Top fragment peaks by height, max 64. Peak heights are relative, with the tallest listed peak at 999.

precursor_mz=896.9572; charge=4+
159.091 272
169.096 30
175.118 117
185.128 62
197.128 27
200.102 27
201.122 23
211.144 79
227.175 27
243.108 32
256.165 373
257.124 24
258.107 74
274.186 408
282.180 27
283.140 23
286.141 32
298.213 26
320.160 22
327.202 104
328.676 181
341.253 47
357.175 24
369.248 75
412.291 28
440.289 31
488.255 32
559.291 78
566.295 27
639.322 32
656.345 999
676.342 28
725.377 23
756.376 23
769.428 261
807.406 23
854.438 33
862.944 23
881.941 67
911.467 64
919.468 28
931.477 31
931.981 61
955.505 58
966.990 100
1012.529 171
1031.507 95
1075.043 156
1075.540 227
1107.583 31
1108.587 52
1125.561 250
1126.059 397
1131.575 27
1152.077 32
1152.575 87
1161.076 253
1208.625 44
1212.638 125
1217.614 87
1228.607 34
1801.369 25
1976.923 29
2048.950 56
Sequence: GGQQEVLQAAIDKGDITIVGEAYTDGWLPANAQR
Certainty: fairly high, 90%
Formula: C156H246N44O53 | Monoisotopic mass: 3583.7907 Da | Precursor error: +2.5 ppm | Intensity explained: 40% | Bonds covered: 10 of 33 | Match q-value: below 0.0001 | Species: Ruegeria pomeroyi | Observed mass: 3583.800 Da | Order not shown by the fragments: G1-Q3, Q4-T17, I18-Y23, T24-D25, N31-Q33
Labelled peaks: 175.12: y1; 488.26: y4; 559.29: y5; 656.35: y6; 328.68: y6 2+; 769.43: y7; 955.51: y8; 1012.53: y9; 1228.61: y11; 243.11: b3; 862.94: b17 2+; 639.32: y6-NH3; 320.16: y6-NH3 2+; 257.12: int. ANA; 258.11: int. GEA; 282.18: int. LPA; 283.14: int. PAN; 286.14: int. GDI; 357.18: int. QEV; 159.09: imm. W
Probably co-isolated: AALLATSEAVQQIFDRLGEMGVDVR/3 at m/z 897.14, with 256.17: b3; 274.19: y2; 369.25: b4; 440.29: b5; 676.34: y6

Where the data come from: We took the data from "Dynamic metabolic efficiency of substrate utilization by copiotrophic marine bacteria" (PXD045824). Species listed for the study: Alteromonas macleodii and Ruegeria pomeroyi DSS-3. The sample: strain: DSS-3; material: cells; medium: glucose + acetate. Enzyme used for proteolysis: trypsin. Instrument of acquisition: Orbitrap Fusion.